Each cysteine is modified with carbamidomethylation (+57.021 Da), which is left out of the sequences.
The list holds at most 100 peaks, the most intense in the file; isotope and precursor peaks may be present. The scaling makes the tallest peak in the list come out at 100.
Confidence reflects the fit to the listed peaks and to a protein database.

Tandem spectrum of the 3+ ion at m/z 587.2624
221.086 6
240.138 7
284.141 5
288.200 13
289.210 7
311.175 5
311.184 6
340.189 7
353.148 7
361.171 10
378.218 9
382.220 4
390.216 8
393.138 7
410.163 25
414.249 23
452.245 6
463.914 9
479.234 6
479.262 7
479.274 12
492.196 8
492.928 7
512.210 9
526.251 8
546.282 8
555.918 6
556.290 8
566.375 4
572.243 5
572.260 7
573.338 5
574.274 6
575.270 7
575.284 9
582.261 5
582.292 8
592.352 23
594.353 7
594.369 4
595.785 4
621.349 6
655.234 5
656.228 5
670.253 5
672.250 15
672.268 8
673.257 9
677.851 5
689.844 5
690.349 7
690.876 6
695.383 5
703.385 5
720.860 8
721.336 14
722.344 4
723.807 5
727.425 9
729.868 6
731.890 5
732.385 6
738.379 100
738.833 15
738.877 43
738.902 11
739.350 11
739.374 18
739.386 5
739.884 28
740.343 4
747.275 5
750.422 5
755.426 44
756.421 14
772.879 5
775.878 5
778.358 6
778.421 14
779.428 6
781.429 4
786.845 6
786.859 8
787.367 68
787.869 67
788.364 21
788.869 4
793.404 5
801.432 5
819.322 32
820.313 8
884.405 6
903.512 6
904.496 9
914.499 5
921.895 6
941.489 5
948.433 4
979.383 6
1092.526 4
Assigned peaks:
288.200	y2
672.250	y5
819.322	y6
410.163	y6 2+
738.833	y12 2+
787.367	y13 2+
778.421	b8
941.489	b9
414.249	y4-H3PO4
574.274	y5-H3PO4
655.234	y5-NH3
721.336	y6-H3PO4
361.171	y6-H3PO4 2+
884.405	y7-H3PO4
689.844	y12-H3PO4 2+
738.379	y13-H3PO4 2+
778.358	y13-H2O 2+
479.234	b5-H2O
750.422	a8
311.184	PGR internal
382.220	GRPA internal
479.274	PGRPA internal
592.352	PGRPAL internal
673.257	y5 M+1
690.349	y12-H3PO4 2+ M+1
722.344	y6-H3PO4 M+1
738.877	y13-H3PO4 2+ M+1
739.374	y13-H3PO4 2+ M+2
779.428	b8 M+1
787.869	y13 2+ M+1
788.364	y13 2+ M+2
788.869	y13 2+ M+3
ID: GEPGRPALYFCGS[Phospho]IR
Confidence: 99%
Next best: -
Formula: C74H115N22O24PS; Monoisotopic mass: 1758.7913 Da; Cleavages seen: 6 of 14; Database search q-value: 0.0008; Species: Homo sapiens; Neutral mass: 1758.765 Da

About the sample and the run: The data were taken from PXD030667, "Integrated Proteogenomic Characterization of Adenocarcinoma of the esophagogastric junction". Sample source (organism): Homo sapiens. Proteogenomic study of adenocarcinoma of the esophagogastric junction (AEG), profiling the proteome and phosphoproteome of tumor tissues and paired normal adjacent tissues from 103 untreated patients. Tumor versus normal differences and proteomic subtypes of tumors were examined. Proteolytic enzyme: trypsin. The spectra were recorded on autoflex.